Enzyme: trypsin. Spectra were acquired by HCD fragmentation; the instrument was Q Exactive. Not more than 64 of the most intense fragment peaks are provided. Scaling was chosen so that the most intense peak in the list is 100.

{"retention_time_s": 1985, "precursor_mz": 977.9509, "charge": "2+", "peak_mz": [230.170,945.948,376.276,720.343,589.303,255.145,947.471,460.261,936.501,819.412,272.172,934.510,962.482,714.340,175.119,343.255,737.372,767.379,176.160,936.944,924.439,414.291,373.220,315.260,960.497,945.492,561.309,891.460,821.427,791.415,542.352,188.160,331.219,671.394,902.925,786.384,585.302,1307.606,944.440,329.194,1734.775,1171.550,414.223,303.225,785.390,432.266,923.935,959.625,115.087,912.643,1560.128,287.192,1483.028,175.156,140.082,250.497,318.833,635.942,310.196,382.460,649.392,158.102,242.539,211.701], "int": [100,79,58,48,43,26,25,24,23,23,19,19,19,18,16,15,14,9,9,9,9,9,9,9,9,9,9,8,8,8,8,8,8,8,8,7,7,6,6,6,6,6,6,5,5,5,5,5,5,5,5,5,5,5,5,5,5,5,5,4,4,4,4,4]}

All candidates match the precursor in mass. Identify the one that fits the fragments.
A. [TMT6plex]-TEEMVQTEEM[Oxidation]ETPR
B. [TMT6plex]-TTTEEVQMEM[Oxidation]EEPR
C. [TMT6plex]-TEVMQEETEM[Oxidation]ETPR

Best fit: A
b and y ions matched: 9 for A, 4 for B and 6 for C.

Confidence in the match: near certain, 99%
Annotation: [(175.119, "y1"), (230.170, "cleaved tag"), (255.145, "y2-NH3"), (272.172, "y2"), (303.225, "a1"), (331.219, "b1"), (373.220, "y3"), (432.266, "a2"), (460.261, "b2"), (561.309, "a3"), (585.302, "y5-CH4SO"), (589.303, "b3"), (714.340, "y6-CH4SO"), (720.343, "b4"), (791.415, "a5"), (819.412, "b5"), (945.948, "precursor-CH4SO++"), (947.471, "b6")]